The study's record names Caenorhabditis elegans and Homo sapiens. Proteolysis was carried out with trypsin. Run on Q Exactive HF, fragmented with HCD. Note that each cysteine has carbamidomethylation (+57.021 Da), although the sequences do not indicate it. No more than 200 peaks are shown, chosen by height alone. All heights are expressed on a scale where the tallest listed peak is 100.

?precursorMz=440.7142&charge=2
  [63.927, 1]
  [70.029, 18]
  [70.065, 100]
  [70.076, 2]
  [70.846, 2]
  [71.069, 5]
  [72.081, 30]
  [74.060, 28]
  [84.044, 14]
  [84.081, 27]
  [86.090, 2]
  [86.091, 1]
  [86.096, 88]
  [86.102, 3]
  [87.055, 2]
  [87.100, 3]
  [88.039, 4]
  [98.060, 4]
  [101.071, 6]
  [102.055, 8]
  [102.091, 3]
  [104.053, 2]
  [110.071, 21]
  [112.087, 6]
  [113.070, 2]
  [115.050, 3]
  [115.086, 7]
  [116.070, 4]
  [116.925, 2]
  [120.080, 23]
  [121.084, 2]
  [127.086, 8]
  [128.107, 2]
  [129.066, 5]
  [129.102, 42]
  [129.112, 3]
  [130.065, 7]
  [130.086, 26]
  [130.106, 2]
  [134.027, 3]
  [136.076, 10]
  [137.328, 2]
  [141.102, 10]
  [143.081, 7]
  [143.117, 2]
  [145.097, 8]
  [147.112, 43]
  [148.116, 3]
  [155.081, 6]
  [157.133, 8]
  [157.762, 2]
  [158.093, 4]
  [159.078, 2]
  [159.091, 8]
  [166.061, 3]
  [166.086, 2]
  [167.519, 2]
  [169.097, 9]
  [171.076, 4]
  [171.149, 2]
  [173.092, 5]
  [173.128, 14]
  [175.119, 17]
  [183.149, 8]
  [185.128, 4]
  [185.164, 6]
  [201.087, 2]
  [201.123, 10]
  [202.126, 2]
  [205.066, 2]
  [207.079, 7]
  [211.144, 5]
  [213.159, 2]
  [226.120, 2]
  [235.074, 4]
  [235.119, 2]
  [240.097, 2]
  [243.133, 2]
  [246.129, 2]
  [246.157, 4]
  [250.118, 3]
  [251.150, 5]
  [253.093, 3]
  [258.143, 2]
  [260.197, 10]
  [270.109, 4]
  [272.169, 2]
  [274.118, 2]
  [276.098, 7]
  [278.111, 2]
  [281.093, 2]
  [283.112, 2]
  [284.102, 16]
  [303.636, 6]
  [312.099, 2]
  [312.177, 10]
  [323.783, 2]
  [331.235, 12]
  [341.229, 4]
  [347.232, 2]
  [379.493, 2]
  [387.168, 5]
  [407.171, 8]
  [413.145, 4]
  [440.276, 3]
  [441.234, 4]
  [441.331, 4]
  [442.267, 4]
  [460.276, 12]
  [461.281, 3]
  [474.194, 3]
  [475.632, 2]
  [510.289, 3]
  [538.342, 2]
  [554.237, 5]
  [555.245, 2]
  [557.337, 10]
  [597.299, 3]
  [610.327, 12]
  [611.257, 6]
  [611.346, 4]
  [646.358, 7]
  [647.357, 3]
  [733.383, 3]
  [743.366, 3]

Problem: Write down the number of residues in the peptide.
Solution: Residue count: 7.

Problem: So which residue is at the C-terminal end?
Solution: Lysine, i.e. K.

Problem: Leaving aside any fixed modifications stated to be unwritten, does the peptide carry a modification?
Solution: Yes, it bears oxidation on M1.

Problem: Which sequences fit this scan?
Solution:
1. M[Oxidation]SWEALK | confident

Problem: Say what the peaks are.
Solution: imm E-H2O 84.044 | imm K-NH3 84.081 | imm L/I 86.096 | imm L/I isotope 87.100 | imm E 102.055 | imm M 104.053 | y1-H2O 129.102 | y1-NH3 130.086 | y1 147.112 | y1 isotope 148.116 | imm W 159.091 | b2-CH4SO 171.076 | a2 207.079 | b2 235.074 | y2 260.197 | y3 331.235 | WEA internal 387.168 | y4-H2O 442.267 | y4 460.276 | y4 isotope 461.281 | y5 646.358 | y5 isotope 647.357 | y6 733.383

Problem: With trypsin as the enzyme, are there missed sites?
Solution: It has none.

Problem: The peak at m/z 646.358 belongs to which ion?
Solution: What appears at m/z 646.358 is y5, namely the last 5 residues (WEALK), charge 1+.

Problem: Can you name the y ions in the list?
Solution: y1, y2, y3, y4, y5 and y6.

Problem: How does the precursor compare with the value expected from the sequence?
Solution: With a calculated m/z of 440.7153, the error comes to -2.5 ppm.